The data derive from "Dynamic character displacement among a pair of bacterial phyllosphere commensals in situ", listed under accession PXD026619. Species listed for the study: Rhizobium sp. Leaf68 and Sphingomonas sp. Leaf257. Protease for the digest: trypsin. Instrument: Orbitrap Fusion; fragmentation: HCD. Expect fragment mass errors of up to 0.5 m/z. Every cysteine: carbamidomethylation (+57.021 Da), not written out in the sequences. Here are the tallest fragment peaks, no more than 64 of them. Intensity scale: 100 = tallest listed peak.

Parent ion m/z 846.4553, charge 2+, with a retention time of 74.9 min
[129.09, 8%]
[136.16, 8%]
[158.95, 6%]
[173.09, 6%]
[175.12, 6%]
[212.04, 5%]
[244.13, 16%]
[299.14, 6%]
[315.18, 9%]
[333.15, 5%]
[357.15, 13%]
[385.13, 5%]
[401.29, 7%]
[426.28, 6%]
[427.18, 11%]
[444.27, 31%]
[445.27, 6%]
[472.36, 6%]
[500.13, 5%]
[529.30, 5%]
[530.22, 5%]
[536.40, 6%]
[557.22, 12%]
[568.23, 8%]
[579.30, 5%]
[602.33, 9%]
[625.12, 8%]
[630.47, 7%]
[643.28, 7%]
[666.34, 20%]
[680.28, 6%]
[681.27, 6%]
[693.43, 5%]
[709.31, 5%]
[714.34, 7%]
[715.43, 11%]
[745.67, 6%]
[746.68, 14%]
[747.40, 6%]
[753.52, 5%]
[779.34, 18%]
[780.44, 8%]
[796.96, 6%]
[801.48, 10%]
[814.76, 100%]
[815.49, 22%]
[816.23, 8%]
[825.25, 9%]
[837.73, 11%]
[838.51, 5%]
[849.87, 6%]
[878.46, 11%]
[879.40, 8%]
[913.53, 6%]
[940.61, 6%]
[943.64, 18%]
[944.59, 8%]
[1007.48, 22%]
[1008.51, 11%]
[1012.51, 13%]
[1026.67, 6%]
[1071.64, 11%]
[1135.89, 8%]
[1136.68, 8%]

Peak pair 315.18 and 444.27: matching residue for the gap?
The gap equals 129.09 and corresponds to glutamate (E), which has a residue mass of 129.04.

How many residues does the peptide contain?
15 residues.

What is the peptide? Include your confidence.
SLNEIKEVLSSM(+15.99)GLR - confident, 99%

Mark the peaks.
y1 at 175.12; y5 at 579.30; y6 at 666.34; y7 at 779.34; y8 at 878.46; y9 at 1007.48; y11 2+ at 625.12; y13 2+ at 746.68; b3 at 315.18; b4 at 444.27; b5 at 557.22; b7 at 814.76; b8 at 913.53; b9 at 1026.67; b4-H2O at 426.28; b4-NH3 at 427.18; a2 at 173.09; a5 at 529.30; prec-H2O 2+ at 837.73; b4 isotope at 445.27; y7 isotope at 780.44

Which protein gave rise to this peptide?
DNA-directed RNA polymerase subunit alpha (rpoA, A0ABU5LQ60, Sphingomonas sanguinis), residues 314 to 328; number of other genes with the same peptide: 1.

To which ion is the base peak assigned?
m/z: 814.76 | Ion: b7 | Description: the first 7 residues (SLNEIKE), charge 1+

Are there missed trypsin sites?
1 in total, after K6.